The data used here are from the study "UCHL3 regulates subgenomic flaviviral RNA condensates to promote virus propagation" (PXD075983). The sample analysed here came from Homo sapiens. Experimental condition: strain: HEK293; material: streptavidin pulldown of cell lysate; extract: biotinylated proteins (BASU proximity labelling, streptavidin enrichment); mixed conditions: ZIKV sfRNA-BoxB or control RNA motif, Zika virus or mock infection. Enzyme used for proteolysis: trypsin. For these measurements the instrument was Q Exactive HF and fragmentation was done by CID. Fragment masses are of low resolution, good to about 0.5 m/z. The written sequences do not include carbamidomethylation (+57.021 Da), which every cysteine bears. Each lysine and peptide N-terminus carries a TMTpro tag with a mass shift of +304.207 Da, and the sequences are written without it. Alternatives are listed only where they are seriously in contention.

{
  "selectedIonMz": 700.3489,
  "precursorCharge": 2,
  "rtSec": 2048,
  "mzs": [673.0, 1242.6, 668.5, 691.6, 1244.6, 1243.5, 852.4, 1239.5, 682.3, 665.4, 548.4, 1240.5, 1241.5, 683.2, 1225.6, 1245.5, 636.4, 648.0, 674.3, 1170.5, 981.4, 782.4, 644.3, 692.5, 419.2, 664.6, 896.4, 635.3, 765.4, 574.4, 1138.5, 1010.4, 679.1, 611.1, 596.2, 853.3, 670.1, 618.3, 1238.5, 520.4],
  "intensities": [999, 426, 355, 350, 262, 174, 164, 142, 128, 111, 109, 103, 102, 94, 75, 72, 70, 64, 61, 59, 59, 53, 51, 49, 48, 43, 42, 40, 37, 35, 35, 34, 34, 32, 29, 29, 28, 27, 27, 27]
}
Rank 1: NESFNNQSR (0.99)
Mods: only the fixed ones
Formula: C51[13C]7H91N17[15N]2O21
Precursor error: +1.4 ppm
Intensity explained: 23%
Bond coverage: 8 of 8
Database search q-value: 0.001
Source protein: E3 ubiquitin-protein ligase RNF10 (RNF10, Q8N5U6)
Residues: 74-82
Measured neutral mass: 1398.683 Da
Annotated peaks: 419.2: b1, 520.4: a2, 548.4: b2, 635.3: b3, 691.6: p-H2O++, 782.4: b4, 852.4: y7, 853.3: y7 M+1, 896.4: b5, 981.4: y8, 1010.4: b6, 1138.5: b7, 1225.6: b8